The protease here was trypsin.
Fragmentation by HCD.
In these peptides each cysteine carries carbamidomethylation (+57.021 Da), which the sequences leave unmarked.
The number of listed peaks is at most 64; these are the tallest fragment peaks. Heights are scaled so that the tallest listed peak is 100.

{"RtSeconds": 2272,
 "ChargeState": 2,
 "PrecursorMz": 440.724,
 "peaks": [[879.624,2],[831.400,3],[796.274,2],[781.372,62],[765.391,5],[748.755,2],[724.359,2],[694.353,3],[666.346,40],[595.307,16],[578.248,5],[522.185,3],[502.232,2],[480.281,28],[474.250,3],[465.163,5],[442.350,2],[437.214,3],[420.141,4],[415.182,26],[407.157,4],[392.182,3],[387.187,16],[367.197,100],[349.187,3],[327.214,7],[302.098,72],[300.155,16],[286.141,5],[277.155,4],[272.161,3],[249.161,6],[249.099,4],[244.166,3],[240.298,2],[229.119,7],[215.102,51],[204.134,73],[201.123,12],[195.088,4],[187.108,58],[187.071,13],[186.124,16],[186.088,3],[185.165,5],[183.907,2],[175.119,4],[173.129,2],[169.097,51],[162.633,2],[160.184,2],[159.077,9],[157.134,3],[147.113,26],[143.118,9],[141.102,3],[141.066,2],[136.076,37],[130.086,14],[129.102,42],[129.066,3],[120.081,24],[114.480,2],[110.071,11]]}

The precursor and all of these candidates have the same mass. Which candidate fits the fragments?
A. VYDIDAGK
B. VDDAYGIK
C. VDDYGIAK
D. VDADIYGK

D = VDADIYGK.

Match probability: 99%
Fragment annotation: y1 +K = 147.113, y2 +G = 204.134, y3 +Y = 367.197, y4 +I = 480.281, y5 +D = 595.307, y6 +A = 666.346, y7 +D = 781.372, b2 +VD = 215.102, b3 +A = 286.141, y1-H2O = 129.102, y1-NH3 = 130.086, y2-H2O = 186.124, y3-H2O = 349.187, a2 = 187.108, internal DA-CO = 159.077, internal DA = 187.071, internal DI-CO = 201.123, internal DI = 229.119, internal IY-CO = 249.161, internal IY = 277.155, internal ADI = 300.155, internal DAD = 302.098, internal DIY = 392.182, internal DADI = 415.182, immonium Y = 136.076